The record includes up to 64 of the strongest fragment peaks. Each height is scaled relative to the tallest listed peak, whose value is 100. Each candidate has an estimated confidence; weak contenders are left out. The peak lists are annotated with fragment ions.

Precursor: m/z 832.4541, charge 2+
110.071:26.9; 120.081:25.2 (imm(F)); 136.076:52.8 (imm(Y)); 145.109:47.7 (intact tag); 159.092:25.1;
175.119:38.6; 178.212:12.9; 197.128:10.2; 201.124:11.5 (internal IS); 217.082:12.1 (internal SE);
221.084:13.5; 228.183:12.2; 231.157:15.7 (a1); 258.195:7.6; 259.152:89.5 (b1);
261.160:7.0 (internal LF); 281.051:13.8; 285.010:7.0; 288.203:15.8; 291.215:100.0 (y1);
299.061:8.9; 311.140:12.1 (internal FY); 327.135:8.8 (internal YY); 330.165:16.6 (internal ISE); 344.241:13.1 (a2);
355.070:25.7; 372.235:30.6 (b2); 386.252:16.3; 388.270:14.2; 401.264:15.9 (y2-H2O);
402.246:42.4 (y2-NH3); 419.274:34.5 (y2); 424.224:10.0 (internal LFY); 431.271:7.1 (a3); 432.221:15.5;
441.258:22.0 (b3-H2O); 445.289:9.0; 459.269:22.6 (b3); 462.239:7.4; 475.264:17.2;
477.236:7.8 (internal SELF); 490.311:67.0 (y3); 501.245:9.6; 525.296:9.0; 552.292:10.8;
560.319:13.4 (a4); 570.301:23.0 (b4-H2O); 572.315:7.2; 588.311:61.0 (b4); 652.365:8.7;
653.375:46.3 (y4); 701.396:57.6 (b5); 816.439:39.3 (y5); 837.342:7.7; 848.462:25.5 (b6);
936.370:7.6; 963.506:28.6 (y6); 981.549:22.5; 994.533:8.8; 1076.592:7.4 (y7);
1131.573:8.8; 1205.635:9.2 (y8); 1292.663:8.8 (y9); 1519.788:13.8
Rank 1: (itraq4)-NISELFYYAQK(itraq4) (confidence 99%)
PTMs: an iTRAQ 4-plex tag on the N-terminus and an iTRAQ 4-plex tag on K11
Precursor error: +4.5 ppm
Intensity explained: 71%
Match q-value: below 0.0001
Measured neutral mass: 1662.894 Da
Residues whose order the peaks leave open: none

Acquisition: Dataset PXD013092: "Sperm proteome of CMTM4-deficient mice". The sample under study is from Mus musculus. Sample conditions: material: sperm; itraq mix: Cmtm4 knockout and wild type. Enzymatic digestion was performed using trypsin. What were the spectra measured on? Q Exactive.